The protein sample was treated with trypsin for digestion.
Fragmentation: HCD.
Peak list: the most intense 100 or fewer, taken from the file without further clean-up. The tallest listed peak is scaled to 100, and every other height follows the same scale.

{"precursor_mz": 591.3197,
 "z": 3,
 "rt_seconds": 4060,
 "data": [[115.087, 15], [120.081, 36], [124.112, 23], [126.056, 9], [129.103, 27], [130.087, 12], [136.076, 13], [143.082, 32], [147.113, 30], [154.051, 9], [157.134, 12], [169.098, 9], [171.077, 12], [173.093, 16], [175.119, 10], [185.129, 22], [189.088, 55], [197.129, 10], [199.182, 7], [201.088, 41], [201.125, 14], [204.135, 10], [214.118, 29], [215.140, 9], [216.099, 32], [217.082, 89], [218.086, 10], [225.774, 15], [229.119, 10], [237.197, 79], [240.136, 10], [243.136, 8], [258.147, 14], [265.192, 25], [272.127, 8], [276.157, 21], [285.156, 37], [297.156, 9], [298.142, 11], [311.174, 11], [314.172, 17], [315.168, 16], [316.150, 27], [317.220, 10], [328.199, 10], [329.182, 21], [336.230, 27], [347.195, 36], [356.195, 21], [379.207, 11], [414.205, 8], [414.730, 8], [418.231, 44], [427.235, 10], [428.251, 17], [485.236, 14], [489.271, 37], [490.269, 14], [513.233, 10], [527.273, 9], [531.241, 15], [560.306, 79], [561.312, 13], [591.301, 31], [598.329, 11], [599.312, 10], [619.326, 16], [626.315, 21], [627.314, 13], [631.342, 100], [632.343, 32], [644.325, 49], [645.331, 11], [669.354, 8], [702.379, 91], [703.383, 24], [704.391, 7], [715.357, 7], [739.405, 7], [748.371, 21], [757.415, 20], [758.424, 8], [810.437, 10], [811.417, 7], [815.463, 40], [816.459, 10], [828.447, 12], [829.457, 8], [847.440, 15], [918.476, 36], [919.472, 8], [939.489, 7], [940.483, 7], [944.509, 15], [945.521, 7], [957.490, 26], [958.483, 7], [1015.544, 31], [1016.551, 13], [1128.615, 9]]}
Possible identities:
#1 SEVSQLIAELAAAAAAEK: 0.99
Mods: none
Formula: C76H130N20O28
Theoretical neutral mass: 1770.9363 Da
Share of listed intensity explained: 71%
Neutral mass: 1770.937 Da
Peak assignments:
mz,ion
147.113,y1 +K
276.157,y2 +E
347.195,y3 +A
418.231,y4 +A
489.271,y5 +A
560.306,y6 +A
631.342,y7 +A
702.379,y8 +A
815.463,y9 +L
944.509,y10 +E
1015.544,y11 +A
217.082,b2 +SE
316.150,b3 +V
531.241,b5 +SQ
644.325,b6 +L
757.415,b7 +I
828.447,b8 +A
957.490,b9 +E
129.103,y1-H2O
130.087,y1-NH3
258.147,y2-H2O
329.182,y3-H2O
298.142,b3-H2O
513.233,b5-H2O
626.315,b6-H2O
739.405,b7-H2O
810.437,b8-H2O
811.417,b8-NH3
939.489,b9-H2O
189.088,a2
115.087,AA-CO internal
143.082,AA internal
157.134,IA-CO internal
173.093,AE-CO internal
185.129,IA internal
201.088,AE internal
201.125,EV-CO internal
214.118,AAA internal
215.140,EL-CO internal
216.099,SQ internal
229.119,EV internal
243.136,EL internal
272.127,AAE internal
285.156,AAAA internal
297.156,VSQ-H2O internal
314.172,IAE internal
315.168,VSQ internal
428.251,VSQL internal
218.086,b2 13C
490.269,y5 13C
561.312,y6 13C
627.314,b6-H2O 13C
632.343,y7 13C
645.331,b6 13C
703.383,y8 13C
704.391,y8 13C2
758.424,b7 13C
816.459,y9 13C
829.457,b8 13C
1016.551,y11 13C